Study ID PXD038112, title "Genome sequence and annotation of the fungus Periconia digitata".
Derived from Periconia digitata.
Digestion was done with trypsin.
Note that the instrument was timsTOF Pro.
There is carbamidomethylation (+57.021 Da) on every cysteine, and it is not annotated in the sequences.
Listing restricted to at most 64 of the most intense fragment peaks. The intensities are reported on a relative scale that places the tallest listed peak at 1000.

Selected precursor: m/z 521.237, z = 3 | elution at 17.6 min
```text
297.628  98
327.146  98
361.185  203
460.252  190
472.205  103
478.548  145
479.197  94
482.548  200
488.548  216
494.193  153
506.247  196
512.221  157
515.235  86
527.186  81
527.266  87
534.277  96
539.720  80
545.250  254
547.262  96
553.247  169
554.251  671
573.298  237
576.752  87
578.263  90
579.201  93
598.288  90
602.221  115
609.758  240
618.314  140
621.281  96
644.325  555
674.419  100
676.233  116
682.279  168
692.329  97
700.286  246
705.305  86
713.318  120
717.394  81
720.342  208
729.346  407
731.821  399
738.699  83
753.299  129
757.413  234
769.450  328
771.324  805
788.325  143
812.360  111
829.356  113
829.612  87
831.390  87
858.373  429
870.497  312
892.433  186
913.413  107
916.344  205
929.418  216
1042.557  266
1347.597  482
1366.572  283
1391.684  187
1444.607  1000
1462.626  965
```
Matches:
- VPEEPPAAEASVADR, carrying an aluminium ion in place of three protons (+23.958 Da) at an undetermined site | highly likely, 90%
Organism: Periconia digitata
Labelled peaks:
| m/z | ion |
|---|---|
| 1444.607 | y14-H2O |
| 1462.626 | y14 |
| 771.324 | y7 |
| 554.251 | y11^2 |
| 1347.597 | y13-H2O |
| 731.821 | y14^2 |
| 545.250 | y11-H2O^2 |
| 609.758 | y12-H2O^2 |
| 720.342 | b7 |
| 361.185 | y3 |
| 460.252 | y4 |
| 618.314 | y6 |
| 753.299 | y7-H2O |
| 913.413 | y9 |
| 515.235 | precursor-H2O^3 |